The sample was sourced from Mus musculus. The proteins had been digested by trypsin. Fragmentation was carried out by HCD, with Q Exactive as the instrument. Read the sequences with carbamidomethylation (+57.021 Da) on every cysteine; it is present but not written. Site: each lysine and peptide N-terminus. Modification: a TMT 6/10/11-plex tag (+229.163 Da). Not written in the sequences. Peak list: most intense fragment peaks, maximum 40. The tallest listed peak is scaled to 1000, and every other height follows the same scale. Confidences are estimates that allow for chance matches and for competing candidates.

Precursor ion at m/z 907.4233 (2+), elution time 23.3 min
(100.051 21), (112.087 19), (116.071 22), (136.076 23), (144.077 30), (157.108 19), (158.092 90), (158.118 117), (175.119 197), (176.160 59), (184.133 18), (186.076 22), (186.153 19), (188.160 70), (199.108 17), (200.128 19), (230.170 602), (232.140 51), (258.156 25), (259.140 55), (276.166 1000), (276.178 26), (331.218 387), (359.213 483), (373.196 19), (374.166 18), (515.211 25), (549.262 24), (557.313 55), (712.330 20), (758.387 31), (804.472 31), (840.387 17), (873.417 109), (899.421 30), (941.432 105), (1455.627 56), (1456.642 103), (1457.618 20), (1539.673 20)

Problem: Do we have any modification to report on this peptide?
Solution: Modifications to report: none.

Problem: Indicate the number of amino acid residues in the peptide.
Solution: 14 residues.

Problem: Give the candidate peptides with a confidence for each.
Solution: EPTSNDTQYSADTR 99%

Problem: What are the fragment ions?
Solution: 175.119 is y1, 276.166 is y2, 549.262 is y5, 712.330 is y6, 840.387 is y7, 941.432 is y8, 1455.627 is y13, 359.213 is b1, 557.313 is b3, 758.387 is b5, 873.417 is b6, 157.108 is y1-H2O, 158.092 is y1-NH3, 258.156 is y2-H2O, 259.140 is y2-NH3, 374.166 is y3-NH3, 331.218 is a1, 199.108 is internal PT, 515.211 is internal PTSND, 112.087 is R-NH3 immonium, 136.076 is Y immonium, 230.170 is intact tag

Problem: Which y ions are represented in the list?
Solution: y1, y2, y5, y6, y7, y8 and y13.